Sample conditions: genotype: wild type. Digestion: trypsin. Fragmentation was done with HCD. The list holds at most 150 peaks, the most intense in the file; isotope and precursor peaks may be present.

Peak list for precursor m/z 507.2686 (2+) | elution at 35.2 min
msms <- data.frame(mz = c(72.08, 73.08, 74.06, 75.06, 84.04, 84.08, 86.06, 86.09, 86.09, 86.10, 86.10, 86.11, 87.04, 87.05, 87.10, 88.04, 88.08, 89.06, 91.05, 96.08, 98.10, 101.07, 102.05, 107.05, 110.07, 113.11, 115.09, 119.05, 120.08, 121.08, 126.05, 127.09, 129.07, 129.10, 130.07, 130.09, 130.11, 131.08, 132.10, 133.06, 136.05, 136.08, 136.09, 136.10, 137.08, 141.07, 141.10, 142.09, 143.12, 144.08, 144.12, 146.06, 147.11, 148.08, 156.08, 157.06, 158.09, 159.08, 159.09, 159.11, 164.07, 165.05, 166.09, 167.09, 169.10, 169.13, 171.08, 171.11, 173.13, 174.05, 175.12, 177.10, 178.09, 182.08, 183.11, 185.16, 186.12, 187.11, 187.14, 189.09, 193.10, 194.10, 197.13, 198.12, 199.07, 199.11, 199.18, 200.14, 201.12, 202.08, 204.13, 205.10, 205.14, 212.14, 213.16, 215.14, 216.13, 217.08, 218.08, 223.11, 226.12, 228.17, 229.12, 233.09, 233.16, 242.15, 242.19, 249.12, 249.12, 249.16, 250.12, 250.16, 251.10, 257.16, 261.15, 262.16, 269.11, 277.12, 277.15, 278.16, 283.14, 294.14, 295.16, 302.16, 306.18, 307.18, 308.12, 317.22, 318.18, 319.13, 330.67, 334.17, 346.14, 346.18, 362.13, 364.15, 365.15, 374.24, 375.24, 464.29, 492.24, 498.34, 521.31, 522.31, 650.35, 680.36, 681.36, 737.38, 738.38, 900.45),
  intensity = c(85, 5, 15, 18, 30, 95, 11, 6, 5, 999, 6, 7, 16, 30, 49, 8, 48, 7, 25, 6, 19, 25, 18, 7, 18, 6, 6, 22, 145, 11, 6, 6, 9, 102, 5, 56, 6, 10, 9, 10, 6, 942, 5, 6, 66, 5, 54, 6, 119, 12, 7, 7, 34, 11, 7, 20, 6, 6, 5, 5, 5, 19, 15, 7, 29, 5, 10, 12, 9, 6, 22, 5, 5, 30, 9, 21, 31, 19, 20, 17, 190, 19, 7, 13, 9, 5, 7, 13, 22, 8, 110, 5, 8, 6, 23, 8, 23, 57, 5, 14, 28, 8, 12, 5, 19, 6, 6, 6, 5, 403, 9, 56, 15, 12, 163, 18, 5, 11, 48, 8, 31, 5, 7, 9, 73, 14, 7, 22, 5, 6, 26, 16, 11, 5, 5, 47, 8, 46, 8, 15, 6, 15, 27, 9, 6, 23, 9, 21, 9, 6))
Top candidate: (cam)-LYSEFLGK (60%)
Precursor neutral mass: 1012.523 Da
Peaks accounted for:
  147.11 y1+
  204.13 y2+
  317.22 y3+
  464.29 y4+
  680.36 y6+
  171.11 b1+
  334.17 b2+
  129.10 y1-H2O+
  130.09 y1-NH3+
  186.12 y2-H2O+
  187.11 y2-NH3+
  143.12 a1+
  306.18 a2+
  189.09 int(SE-CO)
  199.07 int(SE-H2O)
  217.08 int(SE)
  223.11 int(YS-CO)
  233.09 int(YS-H2O)
  249.12 int(EF-CO)
  251.10 int(YS)
  277.12 int(EF)
  318.18 int(FLG)
  346.14 int(SEF-H2O)
  364.15 int(SEF)
  84.04 immonium E-H2O
  84.08 immonium K-NH3
  86.10 immonium L/I
  102.05 immonium E
  120.08 immonium F
  136.08 immonium Y
  121.08 immonium F iso1
  130.11 y1-H2O+ iso1
  137.08 immonium Y iso1
  144.12 a1+ iso1
  205.14 y2+ iso1
  218.08 int(SE) iso1
  307.18 a2+ iso1
  365.15 int(SEF) iso1
  681.36 y6+ iso1